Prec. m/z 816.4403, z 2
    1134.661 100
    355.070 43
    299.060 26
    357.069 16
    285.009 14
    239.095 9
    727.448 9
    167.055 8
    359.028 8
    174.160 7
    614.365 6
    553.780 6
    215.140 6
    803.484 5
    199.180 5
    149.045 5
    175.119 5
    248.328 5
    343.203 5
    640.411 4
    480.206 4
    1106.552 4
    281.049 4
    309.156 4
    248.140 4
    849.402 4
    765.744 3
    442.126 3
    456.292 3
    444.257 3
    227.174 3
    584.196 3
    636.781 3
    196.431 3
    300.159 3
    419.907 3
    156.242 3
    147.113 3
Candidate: [-17.0265]-QLASDPPNVIVATPAR
Confidence: 0.90
Modifications: cyclisation to pyroglutamate on the N-terminus
Error: -1.1 ppm
Explained intensity: 37%
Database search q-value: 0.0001
From protein: Putative ATP-dependent RNA helicase ZK686.2 (ZK686.2, P34668)
Protein positions: 235-250
Organism: Caenorhabditis elegans
Precursor neutral mass: 1630.866 Da
Order not fixed by the main ion series: Q1-D5, P6-V9, V11-A12, T13-A15
Ions assigned: 1134.661 [y11+]; 727.448 [y7+]; 614.365 [y6+]; 175.119 [y1+]; 480.206 [b5-H2O+]; 309.156 [PPN internal]; 444.257 [y4+]

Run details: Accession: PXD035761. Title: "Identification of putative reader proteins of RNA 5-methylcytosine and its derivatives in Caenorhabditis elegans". The sample analysed here came from Caenorhabditis elegans. Proteins were digested with trypsin. The measurements were made on Q Exactive. Fragments with a clear isotope pattern were recalculated as singly charged ions.